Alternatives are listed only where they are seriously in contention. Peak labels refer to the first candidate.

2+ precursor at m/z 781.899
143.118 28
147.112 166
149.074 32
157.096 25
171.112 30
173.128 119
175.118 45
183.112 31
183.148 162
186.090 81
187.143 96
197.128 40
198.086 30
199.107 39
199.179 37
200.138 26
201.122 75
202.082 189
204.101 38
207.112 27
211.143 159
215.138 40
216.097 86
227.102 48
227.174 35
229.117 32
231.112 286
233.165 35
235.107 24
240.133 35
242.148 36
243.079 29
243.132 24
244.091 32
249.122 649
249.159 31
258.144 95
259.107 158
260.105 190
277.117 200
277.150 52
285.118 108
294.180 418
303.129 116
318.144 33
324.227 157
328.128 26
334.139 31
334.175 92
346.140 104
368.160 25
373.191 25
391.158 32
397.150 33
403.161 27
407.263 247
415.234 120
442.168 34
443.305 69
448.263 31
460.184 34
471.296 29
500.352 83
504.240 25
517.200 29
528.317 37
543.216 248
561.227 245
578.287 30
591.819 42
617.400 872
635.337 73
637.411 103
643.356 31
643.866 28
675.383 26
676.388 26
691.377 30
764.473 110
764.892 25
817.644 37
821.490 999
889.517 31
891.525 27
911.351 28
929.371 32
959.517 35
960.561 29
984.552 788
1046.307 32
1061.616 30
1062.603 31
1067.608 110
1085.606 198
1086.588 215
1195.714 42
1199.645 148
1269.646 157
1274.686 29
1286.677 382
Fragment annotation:
147.112 → y1
183.148 → internal PI-CO
198.086 → internal NT-H2O
199.179 → internal II-CO
202.082 → internal SN
207.112 → internal FS-CO
211.143 → internal PI
216.097 → internal NT
227.174 → internal II
235.107 → internal FS
249.122 → a2
259.107 → b2-H2O
277.117 → b2
277.150 → y2-NH3
285.118 → internal SNT-H2O
294.180 → y2
303.129 → internal SNT
324.227 → internal PII
346.140 → b3-H2O
368.160 → internal YGF
407.263 → y3
415.234 → internal GFPI
460.184 → b4-H2O
471.296 → internal FPII
561.227 → b5-H2O
591.819 → y10-NH3^2
617.400 → y5
764.473 → y6
821.490 → y7
929.371 → b8-NH3
984.552 → y8
1085.606 → y9
1199.645 → y10
1269.646 → y11-NH3
1286.677 → y11
Sequences that fit:
  EFSNTYGFPIIFK, 99%
Modifications: none | Elemental formula: C77H107N15O20 | Calculated mass: 1561.7817 Da | Cleavages seen: 10 of 12 | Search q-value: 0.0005 | Protein: Pyruvate carboxylase, mitochondrial (PC, P11498) | Location: 182-194 | Measured neutral mass: 1561.783 Da | Stretches of unproven order: E1-F2, P9-I10

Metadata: The sample material stems from Homo sapiens. Conditions of this sample: strain: HCT116; material: cells; treatment: doxorubicin and biotin; dose: doxorubicin 1 µM; biotin 50 µM; time: 24 h; medium: McCoy's 5A with dialyzed FBS; extract: streptavidin enrichment of biotinylated proteins. Proteins were cut into peptides with trypsin. Mass spectrometer: Q Exactive. Charge deconvolution was applied to those fragments whose charge was readable.